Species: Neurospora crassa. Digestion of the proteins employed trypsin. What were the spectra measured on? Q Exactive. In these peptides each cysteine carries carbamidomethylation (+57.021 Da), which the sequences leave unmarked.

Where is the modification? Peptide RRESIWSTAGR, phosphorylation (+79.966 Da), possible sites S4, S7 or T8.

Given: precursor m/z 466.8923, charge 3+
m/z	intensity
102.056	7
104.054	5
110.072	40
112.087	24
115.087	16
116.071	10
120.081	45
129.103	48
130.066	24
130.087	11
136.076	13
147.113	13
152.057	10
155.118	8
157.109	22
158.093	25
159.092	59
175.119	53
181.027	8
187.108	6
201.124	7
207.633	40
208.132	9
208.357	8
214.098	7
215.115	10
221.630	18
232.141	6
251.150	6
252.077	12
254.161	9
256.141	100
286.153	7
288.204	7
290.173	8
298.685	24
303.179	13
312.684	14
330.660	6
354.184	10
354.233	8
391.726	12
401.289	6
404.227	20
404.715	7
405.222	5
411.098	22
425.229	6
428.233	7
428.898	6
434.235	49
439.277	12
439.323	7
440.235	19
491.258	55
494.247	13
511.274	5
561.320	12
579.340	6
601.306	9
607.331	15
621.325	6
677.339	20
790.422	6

Fits S4, not S7: y5 at 491.258, y6 at 677.339 and y7 at 790.422. ion(s): y4 at 404.227, y5 at 491.258 and y6 at 677.339 | fits: S4 | does not fit: T8. The site turns out to be S4: RRES[Phospho]IWSTAGR.

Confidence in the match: high
What each peak is:
mz,ion
102.056,imm. E
112.087,imm. R-NH3
157.109,b2++
158.093,y1-NH3
159.092,imm. W
175.119,y1
215.115,y2-NH3
221.630,b3++
232.141,y2
256.141,b4-H3PO4++
286.153,y3-NH3
303.179,y3
312.684,b5-H3PO4++
330.660,y6-NH3++
404.227,y4
425.229,b3-NH3
434.235,prec-H3PO4+++
491.258,y5
511.274,b4-H3PO4
677.339,y6
790.422,y7